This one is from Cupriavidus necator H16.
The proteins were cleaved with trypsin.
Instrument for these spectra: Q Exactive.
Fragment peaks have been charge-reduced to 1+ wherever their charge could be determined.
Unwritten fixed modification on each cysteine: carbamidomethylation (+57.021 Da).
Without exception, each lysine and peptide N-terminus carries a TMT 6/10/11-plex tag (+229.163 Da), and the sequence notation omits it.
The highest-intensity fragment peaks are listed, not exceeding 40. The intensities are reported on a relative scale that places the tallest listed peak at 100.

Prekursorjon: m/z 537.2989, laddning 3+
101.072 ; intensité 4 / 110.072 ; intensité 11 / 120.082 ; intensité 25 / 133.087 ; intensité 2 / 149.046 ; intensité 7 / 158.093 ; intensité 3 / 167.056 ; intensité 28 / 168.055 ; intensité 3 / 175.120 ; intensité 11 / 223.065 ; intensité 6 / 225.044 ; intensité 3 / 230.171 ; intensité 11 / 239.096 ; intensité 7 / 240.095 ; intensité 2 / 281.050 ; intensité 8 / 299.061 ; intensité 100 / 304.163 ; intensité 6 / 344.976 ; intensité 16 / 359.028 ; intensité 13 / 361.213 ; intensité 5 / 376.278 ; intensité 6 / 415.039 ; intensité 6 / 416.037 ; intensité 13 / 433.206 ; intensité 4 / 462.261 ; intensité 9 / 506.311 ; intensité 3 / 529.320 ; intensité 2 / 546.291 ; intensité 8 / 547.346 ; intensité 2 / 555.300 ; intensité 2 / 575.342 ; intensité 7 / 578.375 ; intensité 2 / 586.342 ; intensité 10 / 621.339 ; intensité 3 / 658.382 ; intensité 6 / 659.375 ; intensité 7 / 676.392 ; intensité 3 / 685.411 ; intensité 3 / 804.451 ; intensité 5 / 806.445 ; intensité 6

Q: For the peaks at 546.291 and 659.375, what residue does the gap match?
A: The interval measures 113.084 and matches leucine or isoleucine (L/I), residue mass 113.084.

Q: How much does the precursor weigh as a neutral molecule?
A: 1608.875 Da, found by subtracting 1.00728 from the m/z and multiplying the difference by 3.

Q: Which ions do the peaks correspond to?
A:
101.07 immonium Q
120.08 immonium F
158.09 y(1)-NH3+
175.12 y(1)+
230.17 intact tag
304.16 y(2)+
361.21 b(1)+
433.21 y(3)+
462.26 b(2)+
546.29 y(4)+
547.35 a(3)+
575.34 b(3)+
658.38 b(4)-H2O+
659.38 y(5)+
676.39 b(4)+
804.45 b(5)+
806.45 y(6)+

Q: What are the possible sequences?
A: MTLTQFLIEER (secure)

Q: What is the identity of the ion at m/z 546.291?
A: m/z 546.291, ion y(4)+, the last 4 residues (IEER), charge 1+.